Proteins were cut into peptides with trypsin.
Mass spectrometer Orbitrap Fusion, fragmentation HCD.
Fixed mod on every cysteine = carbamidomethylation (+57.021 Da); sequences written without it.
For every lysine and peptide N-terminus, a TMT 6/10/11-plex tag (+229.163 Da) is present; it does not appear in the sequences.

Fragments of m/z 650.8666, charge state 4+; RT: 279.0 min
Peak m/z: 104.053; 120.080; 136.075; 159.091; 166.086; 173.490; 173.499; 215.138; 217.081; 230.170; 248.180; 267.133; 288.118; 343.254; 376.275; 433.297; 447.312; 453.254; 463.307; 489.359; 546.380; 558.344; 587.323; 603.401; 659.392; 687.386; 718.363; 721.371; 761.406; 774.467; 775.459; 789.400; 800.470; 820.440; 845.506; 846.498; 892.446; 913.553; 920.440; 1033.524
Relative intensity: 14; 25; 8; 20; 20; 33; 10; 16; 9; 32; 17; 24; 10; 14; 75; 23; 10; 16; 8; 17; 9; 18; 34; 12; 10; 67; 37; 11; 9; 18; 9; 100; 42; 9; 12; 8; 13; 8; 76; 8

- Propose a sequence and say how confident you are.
  1. LSQEILTDALQQWAGNNIK (prob. 99%)

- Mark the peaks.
  * 376.275 = y1
* 489.359 = y2
* 603.401 = y3
* 774.467 = y5
* 845.506 = y6
* 343.254 = b1
* 558.344 = b3
* 687.386 = b4
* 800.470 = b5
* 913.553 = b6
* 659.392 = a4
* 288.118 = int TDA
* 159.091 = Imm-W
* 230.170 = intact tag

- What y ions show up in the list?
  y1, y2, y3, y5 and y6.

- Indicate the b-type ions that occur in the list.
  b1, b3, b4, b5 and b6.

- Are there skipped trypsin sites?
  Missed cleavages: none.

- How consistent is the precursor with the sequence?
  Calculated m/z 650.8667 implies an error of -0.1 ppm.